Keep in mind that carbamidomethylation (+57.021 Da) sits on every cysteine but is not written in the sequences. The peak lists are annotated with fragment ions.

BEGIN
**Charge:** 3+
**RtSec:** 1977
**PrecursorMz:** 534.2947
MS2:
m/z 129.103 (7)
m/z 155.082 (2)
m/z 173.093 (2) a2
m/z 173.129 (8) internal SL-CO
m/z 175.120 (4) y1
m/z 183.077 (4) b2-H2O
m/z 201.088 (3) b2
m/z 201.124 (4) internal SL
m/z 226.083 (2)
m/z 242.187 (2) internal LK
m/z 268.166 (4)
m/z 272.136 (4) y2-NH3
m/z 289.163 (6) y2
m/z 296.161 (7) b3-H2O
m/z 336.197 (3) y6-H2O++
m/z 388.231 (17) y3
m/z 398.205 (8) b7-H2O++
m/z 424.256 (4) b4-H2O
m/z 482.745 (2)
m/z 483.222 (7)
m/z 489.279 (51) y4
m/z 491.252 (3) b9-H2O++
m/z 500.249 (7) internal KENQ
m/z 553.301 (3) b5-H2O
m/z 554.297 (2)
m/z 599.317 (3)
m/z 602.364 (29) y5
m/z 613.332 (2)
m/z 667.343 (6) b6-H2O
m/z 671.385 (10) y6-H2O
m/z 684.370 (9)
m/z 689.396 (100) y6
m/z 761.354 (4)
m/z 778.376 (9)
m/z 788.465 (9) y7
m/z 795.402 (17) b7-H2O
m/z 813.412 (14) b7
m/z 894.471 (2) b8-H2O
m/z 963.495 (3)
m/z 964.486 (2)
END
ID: EALKENQVSLTVNR
Conf.: 99%
Modified residues: none | Formula: C67H117N21O24 | Error: +2.6 ppm | Intensity explained: 85% | Backbone bonds with an ion: 8 of 13 | Protein: Immunoglobulin superfamily member 6 (IGSF6, O95976) | Location: 94-107 | Organism: Homo sapiens | Precursor neutral mass: 1599.862 Da | Order not fixed by the main ion series: E1-A2, L3-Q7

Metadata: Organism: Homo sapiens. The protease used was trypsin. Precursor fragmentation: HCD.